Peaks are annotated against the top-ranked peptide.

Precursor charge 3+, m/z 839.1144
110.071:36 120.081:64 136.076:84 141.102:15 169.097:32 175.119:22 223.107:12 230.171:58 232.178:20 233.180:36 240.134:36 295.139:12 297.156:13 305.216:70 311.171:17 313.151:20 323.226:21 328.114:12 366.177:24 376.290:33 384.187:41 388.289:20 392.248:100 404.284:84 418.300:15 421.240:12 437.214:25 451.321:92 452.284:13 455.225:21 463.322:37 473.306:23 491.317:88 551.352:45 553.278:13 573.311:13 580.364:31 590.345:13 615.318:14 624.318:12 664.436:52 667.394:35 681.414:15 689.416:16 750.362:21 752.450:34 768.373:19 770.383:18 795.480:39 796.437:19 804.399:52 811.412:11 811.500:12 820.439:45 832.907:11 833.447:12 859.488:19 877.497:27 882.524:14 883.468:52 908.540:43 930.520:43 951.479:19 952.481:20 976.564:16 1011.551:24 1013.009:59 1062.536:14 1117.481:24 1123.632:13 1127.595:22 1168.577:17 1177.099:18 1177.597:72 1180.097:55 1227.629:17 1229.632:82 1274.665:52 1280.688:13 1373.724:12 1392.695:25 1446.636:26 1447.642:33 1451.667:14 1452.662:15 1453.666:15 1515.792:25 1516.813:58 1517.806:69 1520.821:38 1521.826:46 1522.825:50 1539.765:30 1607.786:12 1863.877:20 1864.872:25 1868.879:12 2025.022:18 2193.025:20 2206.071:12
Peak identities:
- 451.321: y1
- 580.364: y2
- 681.414: y3
- 752.450: y4
- 908.540: y6
- 1229.632: y9
- 615.318: y9(2+)
- 1392.695: y10
- 1539.765: y11
- 770.383: y11(2+)
- 2025.022: y16
- 1013.009: y16(2+)
- 1062.536: y17(2+)
- 392.248: b1
- 491.317: b2
- 689.416: b4
- 877.497: b6
- 976.564: b7
- 1123.632: b8
- 1607.786: b12
- 811.412: y12-NH3(2+)
- 473.306: b2-H2O
- 859.488: b6-H2O
- 463.322: a2
- 120.081: immonium F
- 136.076: immonium Y
- 305.216: whole tag
Call: [+304.2071]-SVPTSTVFYPSDGVATEK[+304.2071] with a sodium ion in place of a proton (+21.982 Da) (unlocalised) (90%)
From protein: Transketolase (TKT, P29401) | Species: Homo sapiens | Precursor neutral mass: 2514.321 Da

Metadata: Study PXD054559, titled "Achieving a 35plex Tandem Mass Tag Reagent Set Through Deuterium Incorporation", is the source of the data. This one is from Homo sapiens. The protease here was trypsin. For these spectra the fragmentation method was HCD.